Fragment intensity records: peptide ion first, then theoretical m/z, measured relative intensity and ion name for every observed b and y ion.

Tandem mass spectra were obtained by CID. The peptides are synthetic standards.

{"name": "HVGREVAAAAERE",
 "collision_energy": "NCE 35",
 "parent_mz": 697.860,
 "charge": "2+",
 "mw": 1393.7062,
 "mz": [624.33, 504.24, 1091.56, 551.29, 579.30, 891.48, 945.46, 304.16, 629.33, 816.42, 446.24, 575.28, 646.32, 717.35, 820.44, 962.52, 1101.56, 237.13, 339.69, 375.21, 450.26, 481.76, 546.28, 678.37, 1247.66, 749.41],
 "rel": [999, 135, 135, 119, 119, 119, 119, 102, 85, 85, 68, 68, 51, 51, 51, 51, 51, 34, 34, 34, 34, 34, 34, 34, 34, 17],
 "label": ["b12(2+)", "y4", "b11", "y10(2+)", "b5", "b9", "y9", "y2", "y12(2+)", "y8", "b9(2+)", "y5", "y6", "y7", "b8", "b10", "y10", "b2", "b6(2+)", "b7(2+)", "b4", "b10(2+)", "b11(2+)", "b6", "b12", "b7"]}

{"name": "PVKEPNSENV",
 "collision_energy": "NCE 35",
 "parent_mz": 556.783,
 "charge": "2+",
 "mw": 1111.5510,
 "mz": [498.24, 916.44, 454.27, 659.30, 881.44, 788.34, 197.13, 232.13, 325.22, 441.22, 665.36, 508.26, 752.39, 1015.51, 448.20, 458.72, 361.17, 376.70, 995.48],
 "rel": [999, 759, 370, 370, 340, 260, 170, 150, 140, 140, 130, 120, 90, 80, 40, 30, 20, 20, 20],
 "label": ["b9(2+)", "y8", "b4", "y6", "b8", "y7", "b2", "y2", "b3", "b8(2+)", "b6", "y9(2+)", "b7", "y9", "y4", "y8(2+)", "y3", "b7(2+)", "b9"]}

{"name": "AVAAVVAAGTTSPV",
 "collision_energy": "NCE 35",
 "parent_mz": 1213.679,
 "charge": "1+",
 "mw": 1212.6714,
 "mz": [811.47, 999.55, 653.40, 710.42, 912.51, 582.36, 1096.60, 511.32, 632.33, 703.36, 802.43],
 "rel": [999, 908, 409, 409, 182, 136, 136, 45, 45, 45, 45],
 "label": ["b10", "b12", "b8", "b9", "b11", "b7", "b13", "b6", "y7", "y8", "y9"]}

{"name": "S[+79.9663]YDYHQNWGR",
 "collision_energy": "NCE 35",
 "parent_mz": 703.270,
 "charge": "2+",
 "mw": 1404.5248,
 "mz": [480.73, 619.77, 538.24, 660.32, 797.38, 532.26, 960.44, 399.19, 609.16, 418.22, 746.22, 446.10, 874.28, 331.07, 232.14, 988.32, 1075.47, 1174.40, 616.21, 494.66, 1231.42, 437.64],
 "rel": [999, 859, 569, 529, 410, 380, 350, 130, 130, 120, 120, 110, 100, 80, 70, 70, 50, 50, 40, 30, 30, 10],
 "label": ["y7(2+)", "y9(2+)", "y8(2+)", "y5", "y6", "y4", "y7", "y6(2+)", "b4", "y3", "b5", "b3", "b6", "b2", "y2", "b7", "y8", "b8", "b9(2+)", "b7(2+)", "b9", "b6(2+)"]}

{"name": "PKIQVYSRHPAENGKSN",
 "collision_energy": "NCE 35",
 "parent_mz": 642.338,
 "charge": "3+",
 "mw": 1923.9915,
 "mz": [853.46, 850.43, 789.41, 760.90, 598.79, 680.32, 793.89, 703.88, 555.31, 729.43, 816.38, 408.73, 896.98, 1109.54, 566.37, 226.15, 519.25, 603.84, 339.24, 405.21, 486.78, 220.09, 719.33, 972.56, 348.19, 477.23, 648.29, 914.48, 467.30],
 "rel": [999, 749, 611, 375, 347, 278, 264, 250, 222, 194, 153, 139, 139, 139, 111, 83, 83, 83, 55, 55, 55, 42, 42, 42, 28, 28, 28, 28, 14],
 "label": ["b15(2+)", "y15(2+)", "b14(2+)", "b13(2+)", "y11(2+)", "y12(2+)", "y14(2+)", "b12(2+)", "b9(2+)", "b6", "y8", "b7(2+)", "b16(2+)", "y10", "b5", "b2", "y5", "b10(2+)", "b3", "y4", "b8(2+)", "y2", "y7", "b8", "y3", "y9(2+)", "y6", "y16(2+)", "b4"]}